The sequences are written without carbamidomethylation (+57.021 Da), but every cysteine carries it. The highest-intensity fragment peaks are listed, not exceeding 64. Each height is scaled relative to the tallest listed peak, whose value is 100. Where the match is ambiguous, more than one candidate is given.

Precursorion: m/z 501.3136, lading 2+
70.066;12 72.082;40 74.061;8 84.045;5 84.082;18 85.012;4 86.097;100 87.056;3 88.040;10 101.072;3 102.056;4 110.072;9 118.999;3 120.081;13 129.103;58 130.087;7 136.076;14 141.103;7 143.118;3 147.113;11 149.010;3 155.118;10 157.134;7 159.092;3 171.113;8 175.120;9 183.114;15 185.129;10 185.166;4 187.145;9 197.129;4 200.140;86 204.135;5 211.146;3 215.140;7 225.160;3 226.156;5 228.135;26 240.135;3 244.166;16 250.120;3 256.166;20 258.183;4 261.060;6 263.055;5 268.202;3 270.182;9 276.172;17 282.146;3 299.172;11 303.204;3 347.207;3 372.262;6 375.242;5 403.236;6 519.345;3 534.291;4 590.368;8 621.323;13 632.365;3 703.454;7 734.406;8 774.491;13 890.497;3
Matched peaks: 86.10 imm L/I | 200.14 a(2) | 129.10 y(1)-H2O | 228.14 b(2) | 256.17 int ALA | 84.08 imm K-NH3 | 276.17 int FK | 244.17 y(2) | 774.49 y(7) | 120.08 imm F | 70.07 imm P | 147.11 y(1) | 299.17 b(3) | 185.13 int IA | 590.37 y(5) | 130.09 y(1)-NH3 | 157.13 int IA-CO | 703.45 y(6) | 372.26 y(3) | 403.24 int ALAF | 226.16 y(2)-H2O | 282.15 b(3)-NH3 | 87.06 a(1) | 347.21 int AFK
Interpretation: NIALAFKPK
Probability: 0.99
Molecular formula: C48H80N12O11; Explained intensity: 64%; Backbone bonds with an ion: 6 of 8; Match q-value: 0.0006; Source protein: Serine hydroxymethyltransferase (glyA, A0A2C9CE24)
Probably co-isolated: LGVLSGSSVGK [z=2] - 171.11 b(2) | 204.14 y(2) | 270.18 b(3) | 303.20 y(3) | 534.29 y(6) | 621.32 y(7) | 734.41 y(8) | 890.50 y(10)

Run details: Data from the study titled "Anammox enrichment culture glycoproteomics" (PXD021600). Species listed for the study: Candidatus Kuenenia stuttgartensis and Candidatus Brocadia sapporoensis. Sample details: material: enrichment culture biomass. Digestion of the proteins employed trypsin. MS/MS on Q Exactive, fragmentation by HCD.